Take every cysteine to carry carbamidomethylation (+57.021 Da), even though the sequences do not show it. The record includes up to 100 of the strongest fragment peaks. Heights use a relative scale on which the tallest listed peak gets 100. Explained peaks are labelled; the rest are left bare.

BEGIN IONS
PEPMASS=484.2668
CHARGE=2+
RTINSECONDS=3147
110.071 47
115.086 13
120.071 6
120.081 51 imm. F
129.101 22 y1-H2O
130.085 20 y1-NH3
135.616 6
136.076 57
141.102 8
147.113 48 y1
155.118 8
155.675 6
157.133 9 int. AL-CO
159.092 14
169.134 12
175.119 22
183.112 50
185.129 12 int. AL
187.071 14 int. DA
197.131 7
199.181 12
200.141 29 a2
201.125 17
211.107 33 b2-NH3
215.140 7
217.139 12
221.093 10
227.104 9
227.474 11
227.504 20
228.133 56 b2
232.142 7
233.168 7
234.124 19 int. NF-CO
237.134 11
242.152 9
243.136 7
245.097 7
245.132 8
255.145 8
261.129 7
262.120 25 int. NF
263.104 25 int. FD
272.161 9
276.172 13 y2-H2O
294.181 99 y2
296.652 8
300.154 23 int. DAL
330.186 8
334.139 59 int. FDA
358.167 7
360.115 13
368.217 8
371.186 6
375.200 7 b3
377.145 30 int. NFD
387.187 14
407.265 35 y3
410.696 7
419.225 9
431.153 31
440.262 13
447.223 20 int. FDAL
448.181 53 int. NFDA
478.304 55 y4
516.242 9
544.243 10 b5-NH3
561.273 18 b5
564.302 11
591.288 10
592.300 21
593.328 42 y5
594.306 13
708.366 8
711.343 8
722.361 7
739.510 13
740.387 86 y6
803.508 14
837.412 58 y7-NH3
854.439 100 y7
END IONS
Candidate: INFDALFK (firm, 99%)
PTMs: none
Calculated mass: 966.5175 Da
Backbone bonds with an ion: 7 of 7
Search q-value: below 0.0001
Organism: Bos taurus
Neutral mass: 966.519 Da
Order taken from the database: none

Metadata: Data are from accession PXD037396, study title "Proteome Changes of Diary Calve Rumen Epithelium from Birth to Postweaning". Organism of origin: Bos taurus. Recorded for this sample: strain: Holstein; material: rumen epithelium. Protease: trypsin. Which instrument and fragmentation? Q Exactive HF and HCD.